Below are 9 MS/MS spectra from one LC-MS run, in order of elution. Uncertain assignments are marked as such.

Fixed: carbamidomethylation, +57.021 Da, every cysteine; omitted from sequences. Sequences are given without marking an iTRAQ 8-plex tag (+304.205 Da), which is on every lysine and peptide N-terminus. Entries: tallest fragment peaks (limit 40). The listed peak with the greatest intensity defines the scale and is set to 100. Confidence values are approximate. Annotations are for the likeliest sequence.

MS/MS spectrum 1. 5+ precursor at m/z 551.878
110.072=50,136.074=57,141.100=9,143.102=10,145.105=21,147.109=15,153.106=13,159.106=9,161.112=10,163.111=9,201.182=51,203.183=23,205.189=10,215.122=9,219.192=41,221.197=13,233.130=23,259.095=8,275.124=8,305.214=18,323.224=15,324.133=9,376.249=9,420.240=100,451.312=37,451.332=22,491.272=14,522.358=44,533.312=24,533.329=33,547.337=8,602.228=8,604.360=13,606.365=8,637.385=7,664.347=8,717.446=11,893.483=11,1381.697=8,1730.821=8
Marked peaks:
H immonium	110.072
Y immonium	136.074
cleaved tag	305.214
HN[Deamidated]A internal	324.133
b1	420.240
y1	451.312
y2	522.358
b2	533.329
b5	893.483
b9	1381.697
b12	1730.821
Potential peptides:
* DIMQTVHHN[Deamidated]AYDQDPYAK	0.65
* other	0.35
Precursor neutral mass: 2754.354 Da

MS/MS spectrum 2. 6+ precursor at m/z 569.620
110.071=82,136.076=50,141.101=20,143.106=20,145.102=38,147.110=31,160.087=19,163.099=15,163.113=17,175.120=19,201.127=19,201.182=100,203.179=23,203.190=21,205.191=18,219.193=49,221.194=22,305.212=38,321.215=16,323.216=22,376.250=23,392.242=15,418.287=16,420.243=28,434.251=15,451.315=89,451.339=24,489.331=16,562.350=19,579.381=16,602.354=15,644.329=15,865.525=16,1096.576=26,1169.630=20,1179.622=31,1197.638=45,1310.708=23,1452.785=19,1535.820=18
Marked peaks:
H immonium	110.071
cleaved tag	305.212
b1	392.242
y1	451.315
y2-NH3	562.350
y2	579.381
b3	644.329
b7	1096.576
a8	1169.630
b8-H2O	1179.622
b8	1197.638
b9	1310.708
b11	1452.785
b12-H2O	1535.820
Potential peptides:
* SHDRPAQTLAATNMNDEDLTESMQK with an M+1 precursor	0.70
* SHDRPAQTLAATNMN[Deamidated]DEDLTESMQK	0.10
* SHDRPAQTLAATN[Deamidated]MNDEDLTESMQK	0.10
Deamidation and a 13C precursor both add about 1 Da.
Organism: Arachis hypogaea
Precursor neutral mass: 3411.676 Da (M+1 peak)

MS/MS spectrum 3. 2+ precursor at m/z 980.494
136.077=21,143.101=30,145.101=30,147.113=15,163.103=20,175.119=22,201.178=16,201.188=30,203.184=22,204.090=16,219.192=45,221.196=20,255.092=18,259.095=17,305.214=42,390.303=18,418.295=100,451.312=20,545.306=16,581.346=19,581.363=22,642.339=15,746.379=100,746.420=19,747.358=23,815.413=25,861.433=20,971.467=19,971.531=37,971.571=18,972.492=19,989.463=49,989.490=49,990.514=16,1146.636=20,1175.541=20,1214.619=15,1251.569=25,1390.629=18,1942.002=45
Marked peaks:
Y immonium	136.077
y1	175.119
cleaved tag	305.214
a1	390.303
b1	418.295
y4	545.306
b2	581.363
y6	746.379
p-H2O++	971.467
b5	971.531
y9	989.463
b8	1214.619
y11	1251.569
Potential peptides:
* IYQFN[Deamidated]GAN[Deamidated]SNIQER	0.95
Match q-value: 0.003
Precursor neutral mass: 1958.973 Da

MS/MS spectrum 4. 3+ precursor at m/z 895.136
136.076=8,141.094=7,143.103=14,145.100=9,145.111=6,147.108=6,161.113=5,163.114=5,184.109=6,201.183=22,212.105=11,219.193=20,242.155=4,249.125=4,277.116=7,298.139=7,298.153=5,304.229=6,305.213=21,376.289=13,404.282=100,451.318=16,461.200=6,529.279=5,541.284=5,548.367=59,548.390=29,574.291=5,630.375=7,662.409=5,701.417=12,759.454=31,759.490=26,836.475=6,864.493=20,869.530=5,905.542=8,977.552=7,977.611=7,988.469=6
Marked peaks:
Y immonium	136.076
PN-CO internal	184.109
PN internal	212.105
FE-CO internal	249.125
FE internal	277.116
PEA internal	298.139
cleaved tag	305.213
a1	376.289
b1	404.282
y1	451.318
PEAY internal	461.200
y2	548.367
b3	630.375
y3	662.409
b4	701.417
y4	759.454
a5	836.475
b5	864.493
b6	977.552
Potential peptides:
* VPEAYLQN[Deamidated]GNFEEQPNPK	0.70
* VPEAYLQNGN[Deamidated]FEEQPNPK	0.10
* VPEAYLQNGNFEEQPNPK with an M+1 precursor	0.10
Precursor neutral mass: 2682.386 Da

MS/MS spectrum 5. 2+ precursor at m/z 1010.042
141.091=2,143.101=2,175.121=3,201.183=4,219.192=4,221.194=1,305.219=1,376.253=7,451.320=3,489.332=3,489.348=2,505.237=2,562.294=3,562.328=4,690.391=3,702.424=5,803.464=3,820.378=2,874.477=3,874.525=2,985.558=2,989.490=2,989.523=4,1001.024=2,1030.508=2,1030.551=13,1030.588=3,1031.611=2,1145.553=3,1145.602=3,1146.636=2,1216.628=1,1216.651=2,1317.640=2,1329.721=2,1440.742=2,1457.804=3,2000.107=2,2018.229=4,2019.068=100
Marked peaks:
y1	175.121
b1	376.253
b3	562.328
b4	690.391
y6	702.424
b5	803.464
b6	874.477
b7	989.523
p-H2O++	1001.024
y10	1030.551
b9	1145.602
y12	1216.628
b11	1317.640
y13	1329.721
y14-NH3	1440.742
p	2019.068
Potential peptides:
* AADQLAN[Deamidated]GVGDIVISDR	0.99
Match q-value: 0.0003
Organism: Arachis hypogaea
Precursor neutral mass: 2018.069 Da

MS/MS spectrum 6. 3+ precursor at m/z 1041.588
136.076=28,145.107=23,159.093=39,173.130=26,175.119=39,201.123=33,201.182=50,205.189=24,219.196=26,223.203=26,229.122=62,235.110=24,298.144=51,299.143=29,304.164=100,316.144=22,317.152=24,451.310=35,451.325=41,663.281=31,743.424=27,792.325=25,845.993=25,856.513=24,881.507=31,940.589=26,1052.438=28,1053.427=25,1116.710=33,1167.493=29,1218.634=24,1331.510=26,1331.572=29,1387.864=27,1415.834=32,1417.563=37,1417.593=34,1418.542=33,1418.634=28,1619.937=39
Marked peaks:
Y immonium	136.076
y1	451.325
y3	743.424
b10++	845.993
y4	856.513
b11++	881.507
b4	1116.710
b7	1415.834
b9	1619.937
Potential peptides:
* KLEHLGEFGAAAAGAYALYEK with an M+1 precursor	0.90
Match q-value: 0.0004
Precursor neutral mass: 3121.742 Da (M+1 peak)

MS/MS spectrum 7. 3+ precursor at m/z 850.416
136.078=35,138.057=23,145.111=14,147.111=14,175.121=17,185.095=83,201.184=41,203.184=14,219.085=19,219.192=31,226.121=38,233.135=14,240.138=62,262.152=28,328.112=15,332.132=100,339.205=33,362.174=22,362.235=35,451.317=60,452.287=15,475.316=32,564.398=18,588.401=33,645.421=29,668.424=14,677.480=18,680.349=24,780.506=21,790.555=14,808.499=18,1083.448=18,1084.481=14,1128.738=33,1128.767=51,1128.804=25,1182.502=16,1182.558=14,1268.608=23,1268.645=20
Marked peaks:
Y immonium	136.078
y2	262.152
DFV internal	362.174
b1	362.235
b2	475.316
b3	588.401
b4	645.421
b5	808.499
y11	1182.558
b9	1268.645
Potential peptides:
* GILGYTDEDVVSNDFVGDSRS	0.75
* other	0.25
Precursor neutral mass: 2548.226 Da

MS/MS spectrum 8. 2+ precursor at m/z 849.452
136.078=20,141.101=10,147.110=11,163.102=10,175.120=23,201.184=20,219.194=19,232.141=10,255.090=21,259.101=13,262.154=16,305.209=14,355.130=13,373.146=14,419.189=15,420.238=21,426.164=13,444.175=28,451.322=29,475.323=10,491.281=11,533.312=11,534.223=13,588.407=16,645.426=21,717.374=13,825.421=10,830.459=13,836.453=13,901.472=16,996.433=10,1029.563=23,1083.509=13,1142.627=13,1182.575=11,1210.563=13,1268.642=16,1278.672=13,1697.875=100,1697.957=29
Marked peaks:
Y immonium	136.078
y1	175.120
y3	419.189
b1	420.238
y4	534.223
b4	825.421
y10	1278.672
Potential peptides:
* DLYEILLDEN[Deamidated]R	0.98
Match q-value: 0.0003
Precursor neutral mass: 1696.889 Da

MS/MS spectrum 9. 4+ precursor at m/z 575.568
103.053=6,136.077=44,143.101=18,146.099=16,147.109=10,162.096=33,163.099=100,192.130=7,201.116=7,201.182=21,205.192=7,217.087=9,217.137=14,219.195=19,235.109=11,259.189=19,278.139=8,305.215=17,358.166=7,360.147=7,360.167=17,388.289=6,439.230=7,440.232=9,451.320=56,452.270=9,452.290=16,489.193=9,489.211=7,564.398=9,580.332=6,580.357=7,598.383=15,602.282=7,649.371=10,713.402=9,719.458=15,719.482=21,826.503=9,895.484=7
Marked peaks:
cleaved tag	305.215
y1	451.320
y2	564.398
b2	580.332
b3-H2O	649.371
y4	826.503
b5	895.484
Potential peptides:
* FQSIDTDTFLDFLK with an M+1 precursor	0.85
* other	0.15
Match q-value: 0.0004
Precursor neutral mass: 2298.243 Da (M+1 peak)

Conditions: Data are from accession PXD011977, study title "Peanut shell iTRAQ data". The sample under study is from Arachis hypogaea. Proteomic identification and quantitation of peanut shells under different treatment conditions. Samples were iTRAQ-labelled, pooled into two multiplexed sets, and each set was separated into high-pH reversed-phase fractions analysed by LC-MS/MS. Conditions of this sample: run type: fraction series; material: shell; extract: high-pH reversed-phase peptide fraction; itraq channels: mixed treatment conditions. Digestion: trypsin. Instrument: TripleTOF 5600.